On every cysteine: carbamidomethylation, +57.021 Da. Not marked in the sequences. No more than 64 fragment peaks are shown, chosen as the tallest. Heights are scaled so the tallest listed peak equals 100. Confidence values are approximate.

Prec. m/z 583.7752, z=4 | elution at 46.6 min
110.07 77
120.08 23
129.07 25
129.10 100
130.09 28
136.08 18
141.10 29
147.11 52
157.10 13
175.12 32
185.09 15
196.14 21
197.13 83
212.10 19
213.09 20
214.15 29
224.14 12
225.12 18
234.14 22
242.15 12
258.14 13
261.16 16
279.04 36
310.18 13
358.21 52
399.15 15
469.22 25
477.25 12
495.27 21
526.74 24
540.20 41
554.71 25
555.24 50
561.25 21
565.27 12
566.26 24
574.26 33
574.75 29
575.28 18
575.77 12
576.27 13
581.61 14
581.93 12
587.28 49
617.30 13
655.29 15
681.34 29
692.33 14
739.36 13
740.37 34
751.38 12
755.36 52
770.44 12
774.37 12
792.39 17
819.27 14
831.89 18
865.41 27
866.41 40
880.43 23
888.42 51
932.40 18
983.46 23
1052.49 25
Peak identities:
y1+	147.11
y2+	261.16
y3+	358.21
y4+	495.27
y6+	681.34
y11++	617.30
y14++	774.37
y15++	831.89
y16++	880.43
y16+++	587.28
b2+	242.15
y1-H2O+	129.10
y1-NH3+	130.09
y10-NH3++	565.27
b2-H2O+	224.14
b2-NH3+	225.12
b5-H2O+	555.24
b13-NH3++	692.33
a2+	214.15
internal DPDA	399.15
immonium H	110.07
Candidates, best first:
* QIESDPDADKSTLNHADHPNK - 99%
Mods: none; Monoisotopic mass: 2331.0727 Da; Mass error: -0.4 ppm; Share of listed intensity explained: 39%; Bond coverage: 10 of 20; Protein: EH domain-binding protein 1 (Ehbp1, Q69ZW3); Order not shown by the fragments: Q1-I2, E3-D5, A8-K10, S11-H15, A16-D17

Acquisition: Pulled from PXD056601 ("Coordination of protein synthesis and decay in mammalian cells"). Sampled organism(s): Mus musculus. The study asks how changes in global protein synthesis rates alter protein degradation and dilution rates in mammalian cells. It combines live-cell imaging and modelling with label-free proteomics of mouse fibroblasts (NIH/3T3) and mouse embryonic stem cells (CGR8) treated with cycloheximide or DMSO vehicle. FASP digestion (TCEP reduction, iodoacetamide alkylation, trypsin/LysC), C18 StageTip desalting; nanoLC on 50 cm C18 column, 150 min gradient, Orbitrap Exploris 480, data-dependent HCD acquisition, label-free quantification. The protease used was trypsin. The peptide ions were fragmented by HCD; the mass spectrometer was Orbitrap Exploris 480.